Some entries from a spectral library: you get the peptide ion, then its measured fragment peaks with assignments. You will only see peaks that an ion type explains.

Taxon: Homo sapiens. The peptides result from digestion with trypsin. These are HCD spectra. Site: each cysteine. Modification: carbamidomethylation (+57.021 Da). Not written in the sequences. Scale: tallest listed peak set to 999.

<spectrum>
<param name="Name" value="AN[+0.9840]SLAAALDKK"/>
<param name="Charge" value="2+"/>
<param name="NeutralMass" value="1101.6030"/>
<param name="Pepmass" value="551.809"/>
<MZ>129.102 130.086 147.113 159.076 173.128 187.071 201.123 244.129 256.092 272.160 274.103 275.207 359.192 369.176 387.186 390.234 458.224 458.776 503.318 574.355 645.392 716.429 829.513 916.545</MZ>
<intensity>490 104 230 254 443 537 280 154 434 112 746 594 124 234 157 158 105 233 134 294 601 999 131 194</intensity>
<annotation>"y_1-H2O" "y_1-NH3" "y_1" "a_2" "internal SL-CO" "b_2" "internal SL" "internal DK" "b_3-H2O" "internal SLA" "b_3" "y_2" "a_4" "b_4-H2O" "b_4" "y_3" "b_5" "y_9++" "y_4" "y_5" "y_6" "y_7" "y_8" "y_9"</annotation>
</spectrum>
Confidence: 99%

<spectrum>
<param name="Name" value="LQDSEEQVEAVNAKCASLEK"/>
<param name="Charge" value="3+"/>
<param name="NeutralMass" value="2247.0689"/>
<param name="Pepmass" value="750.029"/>
<MZ>101.071 102.055 129.102 130.086 147.113 225.123 242.150 244.092 276.155 357.176 476.271 595.812 707.337 709.868 773.896 838.419 902.939 946.456 1003.969 1020.512 1059.487 1119.580 1190.616 1319.658</MZ>
<intensity>132 200 540 127 260 445 927 264 118 284 169 131 197 211 154 183 142 282 999 261 158 116 189 213</intensity>
<annotation>"Q immonium" "E immonium" "y_1-H2O" "y_1-NH3" "y_1" "b_2-NH3" "b_2" "internal QD" "y_2" "b_3" "y_4" "y_11++" "y_6" "y_13++" "y_14++" "y_15++" "y_16++" "y_17++" "y_18++" "y_9" "y_19-NH3++" "y_10" "y_11" "y_12"</annotation>
</spectrum>
Confidence: 99%

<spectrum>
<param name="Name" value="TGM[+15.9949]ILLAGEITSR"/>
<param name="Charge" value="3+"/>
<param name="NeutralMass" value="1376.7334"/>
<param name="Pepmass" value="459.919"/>
<MZ>102.056 112.087 129.066 141.066 158.093 159.076 175.119 187.071 197.128 215.139 245.125 262.151 306.111 346.174 363.199 391.199 419.195 468.280 476.284 504.288 532.281 605.320 644.336 662.345 733.378</MZ>
<intensity>480 155 340 143 294 121 904 250 275 152 131 287 754 127 975 257 433 109 999 230 299 145 119 927 501</intensity>
<annotation>"E immonium" "R-NH3 immonium" "internal AG" "b_2-H2O" "y_1-NH3" "b_2" "y_1" "internal GE" "internal IT-H2O" "internal IT" "y_2-NH3" "y_2" "b_3" "y_3-NH3" "y_3" "a_4" "b_4" "b_5-CH4SO" "y_4" "a_5" "b_5" "y_5" "y_6-H2O" "y_6" "y_7"</annotation>
</spectrum>
Confidence: 99%